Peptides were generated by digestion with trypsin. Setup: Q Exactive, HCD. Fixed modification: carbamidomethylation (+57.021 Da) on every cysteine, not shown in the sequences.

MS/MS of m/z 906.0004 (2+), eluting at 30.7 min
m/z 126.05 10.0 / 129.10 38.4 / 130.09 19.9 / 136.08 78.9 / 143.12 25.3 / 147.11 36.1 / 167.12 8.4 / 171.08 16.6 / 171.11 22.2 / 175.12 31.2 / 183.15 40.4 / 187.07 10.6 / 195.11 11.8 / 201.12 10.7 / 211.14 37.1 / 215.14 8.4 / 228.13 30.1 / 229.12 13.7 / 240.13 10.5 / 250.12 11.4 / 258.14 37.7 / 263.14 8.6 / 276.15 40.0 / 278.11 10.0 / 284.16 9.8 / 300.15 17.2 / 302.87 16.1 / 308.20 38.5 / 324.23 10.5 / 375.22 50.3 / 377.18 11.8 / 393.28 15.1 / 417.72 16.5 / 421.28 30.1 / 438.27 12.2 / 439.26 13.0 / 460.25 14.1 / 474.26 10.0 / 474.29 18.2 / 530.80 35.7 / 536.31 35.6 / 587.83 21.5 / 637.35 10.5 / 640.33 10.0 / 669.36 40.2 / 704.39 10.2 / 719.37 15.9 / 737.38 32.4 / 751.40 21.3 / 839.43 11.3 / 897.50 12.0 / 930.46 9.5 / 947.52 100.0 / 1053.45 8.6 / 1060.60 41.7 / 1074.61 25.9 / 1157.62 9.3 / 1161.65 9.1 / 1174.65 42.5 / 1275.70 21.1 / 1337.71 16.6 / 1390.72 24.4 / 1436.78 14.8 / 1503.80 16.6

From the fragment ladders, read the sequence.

The neutral mass is 1809.986 Da for the 2+ precursor at m/z 906.0004.

y ions read from the C-terminal end; the starting point is water plus a proton (19.018):
y1 147.11: +128.09 = K
y2 276.15: +129.04 = E
y3 375.22: +99.07 = V
y4 474.29: +99.07 = V
y5 637.35: +163.06 = Y
y6 751.40: +114.05 = N
y? 1074.61: +323.21 = an unread stretch
y? 1161.65: +87.04 = S
y? 1275.70: +114.05 = tentatively N, or G + G
y? 1390.72: +115.02 = D
y? 1503.80: +113.08 = L/I
From the final y ion to the full peptide (MH+): 307.19 = an unread stretch

b series from the N-terminal end, starting value H+ (1.007):
b2 195.11: +194.10 = tentatively P + P
b3 308.20: +113.09 = L/I
b4 421.28: +113.08 = L/I
b5 536.31: +115.03 = D
b? 737.38: +201.07 = possibly N + S
b? 947.52: +210.14 = possibly L/I + P
b? 1060.60: +113.08 = L/I
b? 1174.65: +114.05 = N
b? 1337.71: +163.06 = Y
b? 1436.78: +99.07 = V
Delta mass, final b ion to full peptide (MH+ minus water): 356.20 = an unread stretch

That gives [194.10 Da]LLD[114.05 Da]S[210.14 Da]LNYVVEK; these steps do not settle the rest. Mass does not tell L from I, so L stands for either.

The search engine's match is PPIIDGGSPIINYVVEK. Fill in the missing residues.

194.10 = PP (calculated 194.106)
114.05 = GG (calculated 114.043)
210.14 = PI (calculated 210.137)
The peptide's calculated mass is 1809.988 Da.

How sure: 99%
Fragment matches: 129.10 y1-18, 130.09 y1-17, 136.08 imm. Y, 147.11 y1, 167.12 a2, 183.15 int PI-28, 195.11 b2, 201.12 int ID-28, 211.14 int PI, 228.13 int IN, 229.12 int ID, 250.12 int NY-28, 258.14 y2-18, 263.14 int YV, 276.15 y2, 278.11 int NY, 308.20 b3, 324.23 int PII, 375.22 y3, 377.18 int NYV, 393.28 a4, 421.28 b4, 438.27 int PIIN, 439.26 int PIID, 474.29 y4, 536.31 b5, 637.35 y5, 719.37 b8-18, 737.38 b8, 751.40 y6, 947.52 b10, 1060.60 b11, 1074.61 y9, 1157.62 b12-17, 1161.65 y10, 1174.65 b12, 1275.70 y12, 1337.71 b13, 1390.72 y13, 1436.78 b14, 1503.80 y14